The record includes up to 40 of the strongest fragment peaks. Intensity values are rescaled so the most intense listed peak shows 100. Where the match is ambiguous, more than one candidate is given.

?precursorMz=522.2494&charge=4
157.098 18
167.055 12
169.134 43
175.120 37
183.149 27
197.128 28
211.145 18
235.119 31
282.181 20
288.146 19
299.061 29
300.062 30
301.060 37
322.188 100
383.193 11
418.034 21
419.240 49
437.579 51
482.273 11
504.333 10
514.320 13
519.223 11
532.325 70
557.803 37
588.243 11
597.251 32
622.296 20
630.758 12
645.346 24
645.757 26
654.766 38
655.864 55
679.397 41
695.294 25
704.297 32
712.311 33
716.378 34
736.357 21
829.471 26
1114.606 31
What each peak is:
- 175.120: y1 +R
- 322.188: y2 +F
- 712.311: y6
- 654.766: y12^2+
- 704.297: y13^2+ +V
- 235.119: b2 +HP
- 419.240: b4 +AL
- 532.325: b5 +L
- 679.397: b6 +F
- 645.757: y12-H2O^2+
- 288.146: b3-H2O
- 514.320: b5-H2O
- 622.296: b12-H2O^2+
- 504.333: a5
- 157.098: int. GV
- 282.181: int. PAL
Peptide matches:
  HPALLFVDGVSSIGSMDFR with a calcium ion in place of two protons (+37.947 Da) (unlocalised) (prob. 40%)
  anything else (prob. 60%)
Observed mass: 2084.968 Da

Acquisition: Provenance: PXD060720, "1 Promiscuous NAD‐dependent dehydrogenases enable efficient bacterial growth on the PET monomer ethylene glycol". Sample from Paracoccus denitrificans SD1. Conditions of this sample: material: cells. Proteins were digested with trypsin. Instrument: Orbitrap Exploris 480 (fragmentation by HCD).